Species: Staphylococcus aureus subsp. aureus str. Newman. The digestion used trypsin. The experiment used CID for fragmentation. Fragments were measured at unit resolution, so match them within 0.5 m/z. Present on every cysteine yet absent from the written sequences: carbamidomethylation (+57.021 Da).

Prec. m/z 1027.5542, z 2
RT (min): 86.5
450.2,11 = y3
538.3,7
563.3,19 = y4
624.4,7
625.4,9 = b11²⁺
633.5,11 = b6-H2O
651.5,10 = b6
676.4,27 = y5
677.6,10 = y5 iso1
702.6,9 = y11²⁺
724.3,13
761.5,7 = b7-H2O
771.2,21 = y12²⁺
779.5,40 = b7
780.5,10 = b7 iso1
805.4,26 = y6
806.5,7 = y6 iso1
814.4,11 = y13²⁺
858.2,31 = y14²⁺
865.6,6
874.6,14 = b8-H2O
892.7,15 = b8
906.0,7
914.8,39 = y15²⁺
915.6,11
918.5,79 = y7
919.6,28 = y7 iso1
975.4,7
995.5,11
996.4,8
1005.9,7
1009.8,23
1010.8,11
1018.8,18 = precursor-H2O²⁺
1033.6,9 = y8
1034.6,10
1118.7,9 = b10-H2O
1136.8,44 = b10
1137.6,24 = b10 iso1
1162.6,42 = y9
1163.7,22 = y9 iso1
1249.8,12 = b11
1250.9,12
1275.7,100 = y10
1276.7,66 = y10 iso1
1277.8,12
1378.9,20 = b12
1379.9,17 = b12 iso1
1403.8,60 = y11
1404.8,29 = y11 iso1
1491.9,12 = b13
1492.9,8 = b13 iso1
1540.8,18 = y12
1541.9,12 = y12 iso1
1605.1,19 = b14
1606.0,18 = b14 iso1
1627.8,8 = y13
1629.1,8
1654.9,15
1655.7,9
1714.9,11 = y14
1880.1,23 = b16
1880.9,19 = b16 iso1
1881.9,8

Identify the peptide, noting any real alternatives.
ILISSHKLEDIELICDR
Est. probability: 0.99

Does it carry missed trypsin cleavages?
No cut occurred after K7, so the count is 1.

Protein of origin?
ABC transporter ATP-binding protein (NWMN_1867, A0A0H3K9G3), residues 173 to 189.